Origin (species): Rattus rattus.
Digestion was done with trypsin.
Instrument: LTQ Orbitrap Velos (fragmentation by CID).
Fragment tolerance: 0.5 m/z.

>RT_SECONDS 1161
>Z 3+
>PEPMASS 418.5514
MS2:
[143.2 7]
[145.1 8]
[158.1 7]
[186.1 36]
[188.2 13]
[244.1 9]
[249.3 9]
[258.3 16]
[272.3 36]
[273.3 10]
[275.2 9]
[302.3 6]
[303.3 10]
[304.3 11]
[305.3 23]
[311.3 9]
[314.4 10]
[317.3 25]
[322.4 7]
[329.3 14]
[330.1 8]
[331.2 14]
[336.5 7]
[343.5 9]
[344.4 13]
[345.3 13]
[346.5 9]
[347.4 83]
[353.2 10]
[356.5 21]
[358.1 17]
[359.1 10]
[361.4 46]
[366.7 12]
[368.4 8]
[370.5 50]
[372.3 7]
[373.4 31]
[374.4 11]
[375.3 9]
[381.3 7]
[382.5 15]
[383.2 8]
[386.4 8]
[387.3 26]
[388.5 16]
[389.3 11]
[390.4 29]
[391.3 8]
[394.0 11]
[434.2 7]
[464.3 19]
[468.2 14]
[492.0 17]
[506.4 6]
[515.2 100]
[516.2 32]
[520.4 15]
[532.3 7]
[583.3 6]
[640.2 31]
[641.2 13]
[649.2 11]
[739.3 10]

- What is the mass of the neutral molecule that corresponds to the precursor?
  Subtract 1.00728 from the m/z and multiply the result by 3: 1252.632 Da.

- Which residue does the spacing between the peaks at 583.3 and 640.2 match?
  The difference is 56.9, which corresponds to glycine (G), residue mass 57.0.

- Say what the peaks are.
  158.1	y1-NH3
258.3	y4++
272.3	y2
361.4	b4-H2O++
370.5	b4++
387.3	y3
394.0	y7++
434.2	b5++
468.2	b1
492.0	b6++
515.2	y4
516.2	y4 M+1
583.3	b2
640.2	b3
641.2	b3 M+1
739.3	b4

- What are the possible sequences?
  1) (+304.21)-YDGVQDPR (confidence 0.99)

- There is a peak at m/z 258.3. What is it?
  m/z 258.3, ion y4++, the last 4 residues (QDPR), charge 2+.